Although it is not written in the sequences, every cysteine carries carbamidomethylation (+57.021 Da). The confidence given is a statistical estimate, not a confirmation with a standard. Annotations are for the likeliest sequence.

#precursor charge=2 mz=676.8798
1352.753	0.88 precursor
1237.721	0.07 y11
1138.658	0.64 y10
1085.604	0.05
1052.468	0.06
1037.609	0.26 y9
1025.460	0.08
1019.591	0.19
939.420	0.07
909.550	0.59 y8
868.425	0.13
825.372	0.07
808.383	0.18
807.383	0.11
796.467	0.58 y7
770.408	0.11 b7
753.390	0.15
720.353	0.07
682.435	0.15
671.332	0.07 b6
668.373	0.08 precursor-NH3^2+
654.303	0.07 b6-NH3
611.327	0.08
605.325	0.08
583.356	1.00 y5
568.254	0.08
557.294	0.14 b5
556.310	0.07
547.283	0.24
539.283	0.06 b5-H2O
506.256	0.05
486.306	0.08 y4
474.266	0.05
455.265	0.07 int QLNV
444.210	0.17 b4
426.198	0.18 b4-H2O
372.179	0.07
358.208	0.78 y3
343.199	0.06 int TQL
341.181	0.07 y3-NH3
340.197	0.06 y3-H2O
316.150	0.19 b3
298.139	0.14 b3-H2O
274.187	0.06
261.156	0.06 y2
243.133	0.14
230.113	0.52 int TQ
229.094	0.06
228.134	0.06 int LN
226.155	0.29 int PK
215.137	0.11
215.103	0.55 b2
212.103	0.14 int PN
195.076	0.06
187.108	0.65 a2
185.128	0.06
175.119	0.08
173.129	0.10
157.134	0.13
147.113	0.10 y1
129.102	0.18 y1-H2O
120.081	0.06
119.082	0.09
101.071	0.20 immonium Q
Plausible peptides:
#1 DVTQLNVPKPNK | 0.99
Mods: none
Monoisotopic mass: 1351.7460 Da
Error: -0.7 ppm
Matched intensity: 75%
Bond coverage: 11 of 11
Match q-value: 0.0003
Protein match: Uncharacterized protein (NEMVEDRAFT_v1g236715, A7RX67)
Location: 58-69
Organism: Nematostella vectensis
Neutral mass: 1351.745 Da

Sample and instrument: Sample species: Nematostella vectensis. The digesting enzyme was trypsin. Mass spectrometer: Q Exactive. These are deconvoluted peaks, so an ion of higher charge, the precursor included, can appear at its 1+ m/z.